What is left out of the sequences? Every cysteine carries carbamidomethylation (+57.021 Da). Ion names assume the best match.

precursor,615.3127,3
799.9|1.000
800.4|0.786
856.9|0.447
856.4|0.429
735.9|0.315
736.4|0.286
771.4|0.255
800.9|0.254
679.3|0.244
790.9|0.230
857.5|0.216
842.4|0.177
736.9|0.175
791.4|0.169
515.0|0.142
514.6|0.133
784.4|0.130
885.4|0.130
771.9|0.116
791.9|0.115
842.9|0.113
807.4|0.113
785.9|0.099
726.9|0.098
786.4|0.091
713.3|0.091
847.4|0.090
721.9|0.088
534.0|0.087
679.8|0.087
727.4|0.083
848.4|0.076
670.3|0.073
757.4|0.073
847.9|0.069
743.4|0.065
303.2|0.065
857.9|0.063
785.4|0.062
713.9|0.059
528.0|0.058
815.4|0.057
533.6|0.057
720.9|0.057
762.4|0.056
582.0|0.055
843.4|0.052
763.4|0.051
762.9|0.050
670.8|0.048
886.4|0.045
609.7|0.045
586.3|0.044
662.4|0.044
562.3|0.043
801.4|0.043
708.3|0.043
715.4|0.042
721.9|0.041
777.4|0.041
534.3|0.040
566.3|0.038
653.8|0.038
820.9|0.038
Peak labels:
303.2 → y3
566.3 → y12++
679.3 → b13++
708.3 → y14++
713.3 → b6
726.9 → b14-H2O++
735.9 → b14++
771.4 → b15++
784.4 → b7
785.4 → b7 13C
790.9 → b16-H2O++
799.9 → b16++
847.4 → b17-H2O++
856.4 → b17++
885.4 → b8
886.4 → b8 13C
Likeliest peptide: NDAQRQATKDAGTIAGLN (0.99)
Modified residues: none | Chemical formula: C74H126N26O29 | Precursor mass error: -1.2 ppm | Share of listed intensity explained: 38% | Cleavages seen: 9 of 17 | Organism: Homo sapiens | Specificity: one end was not made by the enzyme | Order taken from the database: N1-Q4, R5-Q6, K9-T13

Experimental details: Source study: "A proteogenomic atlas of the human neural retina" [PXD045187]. Organism of origin: Homo sapiens. Sample conditions: material: neural retina; clinical group: healthy (no visual impairment). Enzymatic digestion was performed using chymotrypsin. Acquired on timsTOF Pro 2. The fragment scans are low resolution (about ±0.5 m/z).